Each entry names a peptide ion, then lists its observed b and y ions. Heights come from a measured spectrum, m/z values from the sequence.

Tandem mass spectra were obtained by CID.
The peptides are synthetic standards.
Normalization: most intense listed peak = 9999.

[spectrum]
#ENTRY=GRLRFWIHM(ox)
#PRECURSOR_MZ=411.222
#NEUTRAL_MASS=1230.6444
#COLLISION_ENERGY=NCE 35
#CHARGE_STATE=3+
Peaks
152.060 <13> <y2^2>,
166.053 <1150> <y1>,
214.130 <55> <b2>,
242.161 <160> <b4^2>,
301.641 <136> <y4^2>,
303.112 <185> <y2>,
315.695 <69> <b5^2>,
327.214 <31> <b3>,
408.735 <2> <b6^2>,
416.196 <18> <y3>,
453.226 <13> <y6^2>,
465.277 <871> <b7^2>,
483.315 <15> <b4>,
509.768 <103> <y7^2>,
533.807 <9999> <b8^2>,
602.276 <51> <y4>,
630.383 <10> <b5>,
749.344 <31> <y5>,
816.463 <16> <b6>,
905.445 <1> <y6>,
929.547 <23> <b7>,
1018.529 <1> <y7>

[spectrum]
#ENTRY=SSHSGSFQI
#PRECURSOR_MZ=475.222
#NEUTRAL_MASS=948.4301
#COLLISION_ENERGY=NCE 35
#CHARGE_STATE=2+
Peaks
175.071 <24> <b2>,
228.596 <3> <b5^2>,
260.160 <454> <y2>,
272.112 <23> <b6^2>,
312.130 <204> <b3>,
345.646 <238> <b7^2>,
388.190 <47> <y7^2>,
399.162 <91> <b4>,
407.229 <284> <y3>,
409.675 <9999> <b8^2>,
456.184 <159> <b5>,
494.261 <53> <y4>,
543.216 <399> <b6>,
551.282 <37> <y5>,
638.314 <220> <y6>,
690.284 <1385> <b7>,
775.373 <30> <y7>,
818.343 <4382> <b8>

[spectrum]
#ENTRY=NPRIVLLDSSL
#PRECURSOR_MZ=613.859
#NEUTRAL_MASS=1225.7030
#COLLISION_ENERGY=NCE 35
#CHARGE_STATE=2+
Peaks
212.103 <36> <b2>,
219.134 <1187> <y2>,
306.166 <917> <y3>,
347.224 <26> <b6^2>,
368.204 <196> <b3>,
403.766 <492> <b7^2>,
421.193 <3191> <y4>,
461.279 <986> <b8^2>,
481.288 <654> <b4>,
504.795 <1522> <b9^2>,
508.311 <54> <y9^2>,
534.277 <3667> <y5>,
548.311 <3398> <b10^2>,
556.837 <645> <y10^2>,
580.357 <4465> <b5>,
647.361 <3264> <y6>,
693.441 <4257> <b6>,
746.429 <403> <y7>,
806.525 <9999> <b7>,
859.513 <175> <y8>,
921.552 <2746> <b8>,
1008.584 <1413> <b9>,
1015.615 <44> <y9>,
1095.616 <423> <b10>

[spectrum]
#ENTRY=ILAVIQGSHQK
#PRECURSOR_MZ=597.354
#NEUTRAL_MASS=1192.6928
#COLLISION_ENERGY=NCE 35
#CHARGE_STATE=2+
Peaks
227.175 <3481> <b2>,
275.171 <850> <y2>,
298.213 <4350> <b3>,
342.675 <288> <y6^2>,
397.281 <3501> <b4>,
399.217 <879> <y7^2>,
412.230 <1210> <y3>,
448.751 <1599> <y8^2>,
460.272 <394> <b9^2>,
484.270 <8759> <y9^2>,
499.262 <1521> <y4>,
510.365 <1346> <b5>,
540.812 <3623> <y10^2>,
556.284 <8705> <y5>,
638.424 <1180> <b6>,
684.342 <4719> <y6>,
695.445 <680> <b7>,
782.477 <260> <b8>,
797.426 <9999> <y7>,
896.495 <2912> <y8>,
919.536 <2856> <b9>,
967.532 <6088> <y9>,
1047.595 <1294> <b10>,
1080.616 <69> <y10>

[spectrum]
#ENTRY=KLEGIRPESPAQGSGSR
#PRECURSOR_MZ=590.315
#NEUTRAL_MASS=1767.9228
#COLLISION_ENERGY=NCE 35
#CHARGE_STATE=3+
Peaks
175.119 <25> <y1>,
186.118 <4> <b3^2>,
203.606 <9> <y4^2>,
232.117 <6> <y5^2>,
242.186 <178> <b2>,
262.151 <20> <y2>,
271.171 <11> <b5^2>,
296.146 <21> <y6^2>,
319.172 <48> <y3>,
331.664 <7> <y7^2>,
349.221 <56> <b6^2>,
371.229 <170> <b3>,
380.191 <223> <y8^2>,
397.748 <14> <b7^2>,
406.204 <107> <y4>,
423.707 <70> <y9^2>,
428.250 <50> <b4>,
462.269 <174> <b8^2>,
463.226 <640> <y5>,
505.785 <181> <b9^2>,
536.755 <117> <y11^2>,
541.334 <129> <b5>,
554.311 <108> <b10^2>,
591.284 <12> <y6>,
614.805 <297> <y12^2>,
653.859 <269> <b12^2>,
662.322 <200> <y7>,
671.347 <271> <y13^2>,
682.370 <185> <b13^2>,
697.436 <93> <b6>,
699.858 <3337> <y14^2>,
725.886 <32> <b14^2>,
754.397 <42> <b15^2>,
759.374 <303> <y8>,
764.379 <4760> <y15^2>,
794.488 <34> <b7>,
797.913 <91> <b16^2>,
820.921 <9999> <y16^2>,
846.406 <330> <y9>,
923.531 <48> <b8>,
975.449 <59> <y10>,
1010.563 <80> <b9>,
1072.502 <180> <y11>,
1178.653 <62> <b11>,
1306.711 <3> <b12>,
1363.733 <1> <b13>

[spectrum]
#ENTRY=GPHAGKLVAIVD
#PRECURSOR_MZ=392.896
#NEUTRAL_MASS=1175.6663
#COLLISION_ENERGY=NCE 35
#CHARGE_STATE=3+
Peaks
134.045 <763> <y1>,
155.081 <9> <b2>,
182.092 <7> <b4^2>,
233.113 <343> <y2>,
292.140 <11> <b3>,
331.193 <25> <b7^2>,
346.197 <37> <y3>,
363.178 <45> <b4>,
379.245 <65> <y7^2>,
380.727 <153> <b8^2>,
407.755 <9> <y8^2>,
416.245 <88> <b9^2>,
417.234 <32> <y4>,
443.274 <13> <y9^2>,
472.787 <2895> <b10^2>,
511.803 <6> <y10^2>,
516.303 <49> <y5>,
522.322 <9999> <b11^2>,
548.294 <6> <b6>,
629.387 <3> <y6>,
661.378 <19> <b7>,
760.446 <20> <b8>,
814.503 <4> <y8>,
831.484 <14> <b9>,
944.568 <4> <b10>

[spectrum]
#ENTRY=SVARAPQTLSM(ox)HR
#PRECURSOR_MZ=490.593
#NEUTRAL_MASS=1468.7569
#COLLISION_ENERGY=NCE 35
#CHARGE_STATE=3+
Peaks
156.593 <17> <y2^2>,
175.119 <222> <y1>,
187.108 <873> <b2>,
230.110 <45> <y3^2>,
243.145 <24> <b5^2>,
258.145 <55> <b3>,
273.626 <244> <y4^2>,
291.672 <125> <b6^2>,
312.178 <357> <y2>,
330.168 <449> <y5^2>,
355.701 <465> <b7^2>,
380.692 <491> <y6^2>,
406.225 <786> <b8^2>,
414.246 <308> <b4>,
459.213 <459> <y3>,
462.767 <441> <b9^2>,
485.283 <343> <b5>,
493.248 <11> <y8^2>,
506.283 <115> <b10^2>,
528.766 <179> <y9^2>,
546.245 <3320> <y4>,
579.800 <52> <b11^2>,
582.336 <71> <b6>,
606.817 <280> <y10^2>,
642.336 <9999> <y11^2>,
648.330 <373> <b12^2>,
659.329 <1084> <y5>,
691.870 <172> <y12^2>,
710.394 <659> <b7>,
760.377 <1072> <y6>,
811.442 <657> <b8>,
888.436 <54> <y7>,
924.526 <113> <b9>,
985.488 <1> <y8>,
1011.558 <22> <b10>,
1158.594 <28> <b11>

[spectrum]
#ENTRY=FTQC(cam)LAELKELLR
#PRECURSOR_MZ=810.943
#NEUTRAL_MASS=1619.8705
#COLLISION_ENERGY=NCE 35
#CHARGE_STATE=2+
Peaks
249.123 <212> <b2>,
288.203 <820> <y2>,
377.182 <287> <b3>,
386.258 <188> <y6^2>,
401.287 <1992> <y3>,
450.779 <386> <y7^2>,
486.298 <876> <y8^2>,
530.330 <4077> <y4>,
537.213 <955> <b4>,
546.281 <372> <b9^2>,
610.803 <807> <b10^2>,
622.855 <1954> <y10^2>,
650.297 <1248> <b5>,
658.425 <4245> <y5>,
667.345 <2372> <b11^2>,
686.884 <3191> <y11^2>,
721.334 <1766> <b6>,
737.408 <4167> <y12^2>,
771.509 <7812> <y6>,
850.376 <1140> <b7>,
900.551 <4660> <y7>,
963.460 <564> <b8>,
971.588 <9999> <y8>,
1084.672 <5009> <y9>,
1091.555 <392> <b9>,
1220.598 <1398> <b10>,
1244.703 <3652> <y10>,
1333.682 <665> <b11>,
1372.762 <730> <y11>,
1446.766 <638> <b12>,
1473.809 <345> <y12>